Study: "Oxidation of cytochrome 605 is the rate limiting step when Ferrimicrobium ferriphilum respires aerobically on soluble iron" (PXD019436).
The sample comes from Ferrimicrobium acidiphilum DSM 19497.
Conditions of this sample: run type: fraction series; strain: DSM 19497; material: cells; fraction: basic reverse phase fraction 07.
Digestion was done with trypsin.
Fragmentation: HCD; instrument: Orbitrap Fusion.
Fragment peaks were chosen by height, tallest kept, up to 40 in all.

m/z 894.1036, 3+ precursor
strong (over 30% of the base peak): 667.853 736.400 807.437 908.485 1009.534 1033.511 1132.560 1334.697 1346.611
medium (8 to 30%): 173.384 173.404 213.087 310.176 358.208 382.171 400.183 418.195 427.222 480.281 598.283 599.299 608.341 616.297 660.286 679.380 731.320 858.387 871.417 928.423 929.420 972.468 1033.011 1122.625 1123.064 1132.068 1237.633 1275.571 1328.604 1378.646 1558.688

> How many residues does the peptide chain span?
A total of 28 residues.

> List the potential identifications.
TSASAPTPSATSTN(+0.98)APDLTTAGAQAVYK
Probability: 0.95
Other contenders: none

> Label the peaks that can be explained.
{"int PD": 213.09, "y2": 310.18, "b5-H2O": 400.18, "b5": 418.20, "int PDLT": 427.22, "y4": 480.28, "b7-H2O": 598.28, "y5": 608.34, "b7": 616.30, "y13^2": 667.85, "y6": 679.38, "y7": 736.40, "y8": 807.44, "b10": 871.42, "y9": 908.49, "b11": 972.47, "y10": 1009.53, "y21^2": 1033.01, "y21^2+i": 1033.51, "y11": 1122.63, "y23-H2O^2": 1123.06, "y23^2": 1132.07, "b14": 1275.57, "b15-H2O": 1328.60, "y13": 1334.70, "b15": 1346.61, "b17": 1558.69}

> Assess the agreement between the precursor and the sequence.
The m/z calculates to 894.1031, so the error is +0.5 ppm.

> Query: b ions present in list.
b5, b7, b10, b11, b14, b15 and b17.